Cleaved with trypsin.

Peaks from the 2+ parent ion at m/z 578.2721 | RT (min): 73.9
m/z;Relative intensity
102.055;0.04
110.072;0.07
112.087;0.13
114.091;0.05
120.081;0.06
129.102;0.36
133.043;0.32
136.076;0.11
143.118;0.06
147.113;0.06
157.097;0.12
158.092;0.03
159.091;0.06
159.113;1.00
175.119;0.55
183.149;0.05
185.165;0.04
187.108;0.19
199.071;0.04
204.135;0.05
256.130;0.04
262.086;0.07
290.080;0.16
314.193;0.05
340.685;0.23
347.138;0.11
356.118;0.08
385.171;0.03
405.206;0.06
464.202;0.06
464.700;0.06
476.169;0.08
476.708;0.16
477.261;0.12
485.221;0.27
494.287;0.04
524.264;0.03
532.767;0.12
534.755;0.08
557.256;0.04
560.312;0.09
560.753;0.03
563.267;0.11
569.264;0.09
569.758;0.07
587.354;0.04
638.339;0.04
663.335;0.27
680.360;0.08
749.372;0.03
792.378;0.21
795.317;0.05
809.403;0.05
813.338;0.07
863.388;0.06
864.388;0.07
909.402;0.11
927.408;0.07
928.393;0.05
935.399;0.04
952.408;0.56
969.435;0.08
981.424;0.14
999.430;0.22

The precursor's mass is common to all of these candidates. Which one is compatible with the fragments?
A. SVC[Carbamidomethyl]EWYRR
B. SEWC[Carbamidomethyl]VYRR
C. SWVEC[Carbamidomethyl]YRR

Answer: A

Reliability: 0.99
Marked peaks:
159.113 → a(2)
952.408 → y(6)-17
175.119 → y(1)
133.043 → Imm-C(cam)
485.221 → y(6)^2+
663.335 → y(4)-17
340.685 → y(4)^2+
792.378 → y(5)-17
187.108 → b(2)
476.708 → y(6)-17^2+
290.080 → C[Carbamidomethyl]E internal
981.424 → b(7)
112.087 → Imm-R-17
477.261 → y(3)-17
136.076 → Imm-Y
347.138 → b(3)
569.264 → parent-18^2+
534.755 → y(7)^2+
969.435 → y(6)
680.360 → y(4)
569.758 → parent-17^2+
262.086 → C[Carbamidomethyl]E-28 internal
405.206 → y(5)^2+
159.091 → Imm-W
809.403 → y(5)
314.193 → y(2)-17
494.287 → y(3)
102.055 → Imm-E
158.092 → y(1)-17